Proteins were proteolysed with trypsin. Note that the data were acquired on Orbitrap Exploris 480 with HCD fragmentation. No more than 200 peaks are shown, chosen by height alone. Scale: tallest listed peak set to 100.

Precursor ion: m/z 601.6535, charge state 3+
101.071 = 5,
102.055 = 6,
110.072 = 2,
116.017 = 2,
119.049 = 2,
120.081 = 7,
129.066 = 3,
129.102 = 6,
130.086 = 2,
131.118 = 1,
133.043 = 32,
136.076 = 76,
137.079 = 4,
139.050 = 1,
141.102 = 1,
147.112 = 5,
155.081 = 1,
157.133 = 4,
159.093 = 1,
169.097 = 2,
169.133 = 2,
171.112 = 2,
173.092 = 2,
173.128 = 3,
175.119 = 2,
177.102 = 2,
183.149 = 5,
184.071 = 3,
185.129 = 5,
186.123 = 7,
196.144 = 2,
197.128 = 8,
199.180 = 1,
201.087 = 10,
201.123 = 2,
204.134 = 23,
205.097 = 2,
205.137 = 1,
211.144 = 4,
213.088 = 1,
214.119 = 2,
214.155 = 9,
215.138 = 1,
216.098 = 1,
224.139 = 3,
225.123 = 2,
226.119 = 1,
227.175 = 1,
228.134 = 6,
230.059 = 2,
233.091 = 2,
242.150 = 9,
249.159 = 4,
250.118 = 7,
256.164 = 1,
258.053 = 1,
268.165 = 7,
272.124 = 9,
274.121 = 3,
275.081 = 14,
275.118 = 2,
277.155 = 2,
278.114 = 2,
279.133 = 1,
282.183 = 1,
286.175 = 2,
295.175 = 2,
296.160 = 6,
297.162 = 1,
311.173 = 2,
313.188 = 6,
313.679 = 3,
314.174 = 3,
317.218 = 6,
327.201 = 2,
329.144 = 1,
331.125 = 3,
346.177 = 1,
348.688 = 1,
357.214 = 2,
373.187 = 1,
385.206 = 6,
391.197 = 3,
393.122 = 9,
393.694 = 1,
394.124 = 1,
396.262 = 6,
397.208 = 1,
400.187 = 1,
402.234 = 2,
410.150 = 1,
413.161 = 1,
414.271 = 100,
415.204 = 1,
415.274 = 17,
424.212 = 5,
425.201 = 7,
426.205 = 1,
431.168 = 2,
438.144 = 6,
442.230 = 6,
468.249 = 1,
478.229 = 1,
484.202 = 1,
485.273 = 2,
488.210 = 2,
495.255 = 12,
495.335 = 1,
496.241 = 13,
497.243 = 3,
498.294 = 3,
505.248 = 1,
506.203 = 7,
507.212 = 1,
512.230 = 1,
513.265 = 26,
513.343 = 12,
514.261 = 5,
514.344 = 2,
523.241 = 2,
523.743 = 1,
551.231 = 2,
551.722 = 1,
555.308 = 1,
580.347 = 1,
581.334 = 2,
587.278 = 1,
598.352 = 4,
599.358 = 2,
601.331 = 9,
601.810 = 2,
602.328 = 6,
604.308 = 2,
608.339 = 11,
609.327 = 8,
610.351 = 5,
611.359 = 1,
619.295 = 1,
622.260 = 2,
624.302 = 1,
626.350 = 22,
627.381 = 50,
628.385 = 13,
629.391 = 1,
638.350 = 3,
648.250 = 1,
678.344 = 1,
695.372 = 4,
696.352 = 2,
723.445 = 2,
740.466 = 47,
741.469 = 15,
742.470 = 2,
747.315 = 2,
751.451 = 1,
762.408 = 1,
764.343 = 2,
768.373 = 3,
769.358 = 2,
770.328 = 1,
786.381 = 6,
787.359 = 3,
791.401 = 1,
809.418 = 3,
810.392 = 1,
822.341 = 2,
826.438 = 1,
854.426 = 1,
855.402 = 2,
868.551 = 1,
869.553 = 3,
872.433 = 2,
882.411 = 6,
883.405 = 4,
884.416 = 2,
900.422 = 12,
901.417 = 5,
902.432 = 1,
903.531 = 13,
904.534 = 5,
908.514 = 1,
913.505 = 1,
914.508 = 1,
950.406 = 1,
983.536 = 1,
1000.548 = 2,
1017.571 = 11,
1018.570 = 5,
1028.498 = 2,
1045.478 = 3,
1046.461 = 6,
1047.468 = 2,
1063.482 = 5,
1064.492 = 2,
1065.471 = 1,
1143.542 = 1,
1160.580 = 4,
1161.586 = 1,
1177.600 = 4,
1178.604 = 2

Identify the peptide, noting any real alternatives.
QLAEAIC[+57.0215]NYLNVPLGK, probability 99%

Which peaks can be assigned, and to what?
101.071 a1, 102.055 imm(E), 129.102 y1-18, 130.086 y1-17, 133.043 imm(C(cam)), 136.076 imm(Y), 137.079 imm(Y) 13C, 147.112 y1, 157.133 internal LA-28, 169.133 internal VP-28, 171.112 internal LG, 173.092 internal AE-28, 183.149 internal PL-28, 185.129 internal LA, 186.123 y2-18, 197.128 internal VP, 201.087 internal AE, 204.134 y2, 205.137 y2 13C, 211.144 internal PL, 214.119 internal NV, 214.155 a2, 224.139 b2-18, 225.123 b2-17, 228.134 internal LN, 242.150 b2, 249.159 internal YL-28, 250.118 internal NY-28, 268.165 internal PLG, 272.124 internal AEA, 274.121 internal IC[+57.0215], 275.081 internal C[+57.0215]N, 277.155 internal YL, 278.114 internal NY, 295.175 b3-18, 296.160 b3-17, 297.162 b3-17 13C, 311.173 internal NVP, 313.188 b3, 317.218 y3, 327.201 internal LNV, 385.206 internal LAEA, 391.197 internal NYL, 396.262 y4-18, 414.271 y4, 415.274 y4 13C, 425.201 b4-17, 426.205 b4-17 13C, 438.144 internal C[+57.0215]NY, 442.230 b4, 485.273 a5, 495.255 b5-18, 496.241 b5-17, 497.243 b5-17 13C, 513.265 b5, 513.343 y5, 514.344 y5 13C, 551.231 internal IC[+57.0215]NY, 598.352 a6, 599.358 a6 13C, 608.339 b6-18, 609.327 b6-17, 610.351 y6-17, 611.359 y6-17 13C, 626.350 b6, 627.381 y6, 628.385 y6 13C, 629.391 y6 13C2, 723.445 y7-17, 740.466 y7, 741.469 y7 13C, 742.470 y7 13C2, 768.373 b7-18, 769.358 b7-17, 786.381 b7, 872.433 a8, 882.411 b8-18, 900.422 b8, 901.417 b8 13C, 903.531 y8, 904.534 y8 13C, 1000.548 y9-17, 1017.571 y9, 1018.570 y9 13C, 1045.478 b9-18, 1046.461 b9-17, 1047.468 b9-17 13C, 1063.482 b9, 1064.492 b9 13C, 1160.580 y10-17, 1161.586 y10-17 13C, 1177.600 y10, 1178.604 y10 13C

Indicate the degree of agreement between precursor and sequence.
By calculation the m/z is 601.6538, which means an error of -0.5 ppm.